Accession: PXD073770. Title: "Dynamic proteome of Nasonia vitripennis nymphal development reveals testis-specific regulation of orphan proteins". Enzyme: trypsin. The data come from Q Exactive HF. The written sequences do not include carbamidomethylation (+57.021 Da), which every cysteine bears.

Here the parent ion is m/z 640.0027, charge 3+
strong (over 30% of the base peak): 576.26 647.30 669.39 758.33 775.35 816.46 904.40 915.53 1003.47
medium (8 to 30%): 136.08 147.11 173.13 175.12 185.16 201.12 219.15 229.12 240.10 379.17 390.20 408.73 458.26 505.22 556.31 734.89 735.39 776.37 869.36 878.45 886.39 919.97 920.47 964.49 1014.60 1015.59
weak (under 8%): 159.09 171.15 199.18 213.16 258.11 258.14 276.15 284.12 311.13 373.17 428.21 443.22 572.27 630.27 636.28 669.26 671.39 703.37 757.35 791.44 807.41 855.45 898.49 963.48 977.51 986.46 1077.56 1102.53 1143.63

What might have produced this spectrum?
KQADIIFVVEQAADNEK
Confidence: 99%

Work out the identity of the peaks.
{"y1": 147.11, "int. DI-CO": 201.12, "int. DI": 229.12, "int. EQ-H2O": 240.10, "int. EQ": 258.11, "y2-H2O": 258.14, "y2": 276.15, "y3-NH3": 373.17, "y7-H2O(2+)": 379.17, "y3": 390.20, "b7(2+)": 408.73, "int. QADI": 428.21, "b4": 443.22, "b8(2+)": 458.26, "y4": 505.22, "b5": 556.31, "y5": 576.26, "y6-NH3": 630.27, "y6": 647.30, "b6": 669.39, "y7-H2O": 757.35, "y7-NH3": 758.33, "y7": 775.35, "b7": 816.46, "y8-H2O": 886.39, "b8-NH3": 898.49, "y8": 904.40, "b8": 915.53, "y9": 1003.47, "y10": 1102.53, "b10": 1143.63}